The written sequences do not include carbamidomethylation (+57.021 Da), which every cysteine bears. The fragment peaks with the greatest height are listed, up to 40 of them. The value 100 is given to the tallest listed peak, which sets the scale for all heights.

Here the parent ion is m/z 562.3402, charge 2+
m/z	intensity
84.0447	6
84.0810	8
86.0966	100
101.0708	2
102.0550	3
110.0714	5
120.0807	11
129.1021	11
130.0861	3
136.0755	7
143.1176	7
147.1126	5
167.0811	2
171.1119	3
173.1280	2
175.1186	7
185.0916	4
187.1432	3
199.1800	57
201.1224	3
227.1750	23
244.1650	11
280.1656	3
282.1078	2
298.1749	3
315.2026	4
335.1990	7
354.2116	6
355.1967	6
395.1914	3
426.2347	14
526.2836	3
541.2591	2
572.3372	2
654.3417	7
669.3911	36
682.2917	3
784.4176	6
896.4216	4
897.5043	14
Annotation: 147.1126 is y1 | 244.1650 is y2 | 572.3372 is y5 | 669.3911 is y6 | 335.1990 is y6^2 | 784.4176 is y7 | 897.5043 is y8 | 227.1750 is b2 | 129.1021 is y1-H2O | 130.0861 is y1-NH3 | 354.2116 is y3-H2O | 355.1967 is y3-NH3 | 199.1800 is a2 | 167.0811 is int PS-H2O | 173.1280 is int SL-CO | 185.0916 is int PS | 201.1224 is int SL | 280.1656 is int PSL-H2O | 298.1749 is int PSL | 426.2347 is int PSLQ | 84.0447 is immonium Q-NH3 | 84.0810 is immonium K-NH3 | 86.0966 is immonium L/I | 101.0708 is immonium Q
Top hit: IILDPSLQPK
Conf.: secure, 99%
Chemical formula: C52H90N12O15 | Monoisotopic mass: 1122.6649 Da | Intensity explained: 82% | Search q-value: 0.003 | Source protein: Synaptic vesicle membrane protein VAT-1,Synaptic vesicle membrane protein VAT-1 homolog-like,Synaptic vesicle membrane protein VAT-1 homolog (MEDL_63081, A0A8S3VCN7) | Residues: 291-300 | Species: Mytilus edulis | Precursor neutral mass: 1122.666 Da

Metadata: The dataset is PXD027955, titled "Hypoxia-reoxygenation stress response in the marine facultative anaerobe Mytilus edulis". The sample under study is from Mytilus edulis. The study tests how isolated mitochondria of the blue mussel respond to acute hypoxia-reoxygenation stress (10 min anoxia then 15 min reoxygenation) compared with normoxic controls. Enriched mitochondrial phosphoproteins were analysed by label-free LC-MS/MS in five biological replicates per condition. Experimental condition: material: digestive gland mitochondria; extract: phosphoprotein enrichment; treatment: normoxic control. Digested with trypsin. The instrument used was Q Exactive.